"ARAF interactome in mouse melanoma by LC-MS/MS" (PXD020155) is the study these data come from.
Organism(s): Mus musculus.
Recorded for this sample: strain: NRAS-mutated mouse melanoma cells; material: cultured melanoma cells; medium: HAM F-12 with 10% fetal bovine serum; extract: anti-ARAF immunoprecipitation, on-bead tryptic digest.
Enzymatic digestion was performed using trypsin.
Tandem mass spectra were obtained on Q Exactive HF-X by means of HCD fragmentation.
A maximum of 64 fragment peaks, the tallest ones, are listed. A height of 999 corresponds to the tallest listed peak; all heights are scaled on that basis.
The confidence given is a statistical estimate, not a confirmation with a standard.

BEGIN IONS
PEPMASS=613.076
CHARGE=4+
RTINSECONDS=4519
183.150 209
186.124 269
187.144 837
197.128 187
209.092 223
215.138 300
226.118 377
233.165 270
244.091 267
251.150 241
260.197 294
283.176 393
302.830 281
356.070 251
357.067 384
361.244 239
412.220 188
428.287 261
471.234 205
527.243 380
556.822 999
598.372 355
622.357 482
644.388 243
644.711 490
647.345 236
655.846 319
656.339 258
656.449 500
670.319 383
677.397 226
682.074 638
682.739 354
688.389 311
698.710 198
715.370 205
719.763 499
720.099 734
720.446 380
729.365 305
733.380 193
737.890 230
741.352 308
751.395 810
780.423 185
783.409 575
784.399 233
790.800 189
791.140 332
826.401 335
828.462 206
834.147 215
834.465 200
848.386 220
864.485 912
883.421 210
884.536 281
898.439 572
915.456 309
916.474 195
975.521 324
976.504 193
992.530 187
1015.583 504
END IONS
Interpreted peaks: 260.197 (y2); 361.244 (y3); 622.357 (y5); 751.395 (y6); 864.485 (y7); 992.530 (y8); 244.091 (b2); 471.234 (b4); 670.319 (b6); 783.409 (b7); 898.439 (b8); 655.846 (b12 2+); 733.380 (y6-H2O); 975.521 (y8-NH3); 784.399 (b14-H2O 2+)
Top hit: DQARQALDKLNGFQLENFTLK
Assignment confidence: 99%
Other possibilities: -
PTMs: none
Elemental formula: C108H173N31O34
Theoretical neutral mass: 2448.2761 Da
Backbone bonds with an ion: 12 of 20
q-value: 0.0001
Organism: Mus musculus
Order taken from the database: D1-Q2, A3-R4, Q5-A6, K9-G12, N17-F18, L20-K21